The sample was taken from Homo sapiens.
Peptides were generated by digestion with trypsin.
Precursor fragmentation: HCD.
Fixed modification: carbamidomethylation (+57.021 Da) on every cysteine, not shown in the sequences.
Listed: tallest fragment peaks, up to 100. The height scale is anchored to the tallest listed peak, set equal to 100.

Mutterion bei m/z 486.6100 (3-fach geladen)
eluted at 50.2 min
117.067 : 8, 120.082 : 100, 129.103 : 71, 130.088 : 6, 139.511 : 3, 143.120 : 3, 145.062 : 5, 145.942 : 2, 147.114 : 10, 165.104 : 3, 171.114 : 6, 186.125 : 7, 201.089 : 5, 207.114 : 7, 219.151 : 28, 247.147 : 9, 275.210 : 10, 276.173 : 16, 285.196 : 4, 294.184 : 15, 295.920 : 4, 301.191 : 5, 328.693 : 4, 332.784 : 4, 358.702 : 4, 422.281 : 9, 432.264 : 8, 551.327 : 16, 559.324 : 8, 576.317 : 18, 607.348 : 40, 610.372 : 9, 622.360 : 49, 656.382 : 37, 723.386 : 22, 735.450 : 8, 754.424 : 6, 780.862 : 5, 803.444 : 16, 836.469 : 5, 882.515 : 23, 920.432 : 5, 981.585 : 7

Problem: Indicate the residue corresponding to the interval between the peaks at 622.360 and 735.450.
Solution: Here the gap is 113.090, a match for leucine or isoleucine (L/I) with its residue mass of 113.084.

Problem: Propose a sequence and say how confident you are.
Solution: GSFGKVFLAEFKK (confidence 99%)

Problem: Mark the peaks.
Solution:
* 120.082 = imm. F
* 129.103 = y1-H2O
* 622.360 = y5
* 219.151 = internal VF-CO
* 882.515 = y7
* 723.386 = b7
* 576.317 = b6
* 551.327 = y4
* 276.173 = internal FK
* 147.114 = y1
* 275.210 = y2
* 422.281 = y3
* 247.147 = internal VF
* 432.264 = internal FGKV
* 735.450 = y6
* 117.067 = a2
* 186.125 = internal GK
* 981.585 = y8
* 130.088 = y1-NH3
* 145.062 = b2
* 201.089 = internal AE
* 836.469 = b8
* 285.196 = internal GKV

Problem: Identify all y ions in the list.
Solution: y1, y2, y3, y4, y5, y6, y7 and y8.

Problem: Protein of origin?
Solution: Protein kinase C theta type (PRKCQ, Q04759), residues 389 to 401.

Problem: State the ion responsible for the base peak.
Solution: Ion imm. F is the peak at m/z 120.082: the immonium ion of phenylalanine.

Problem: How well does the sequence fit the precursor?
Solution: Using the theoretical m/z of 486.6099, one obtains an error of +0.2 ppm.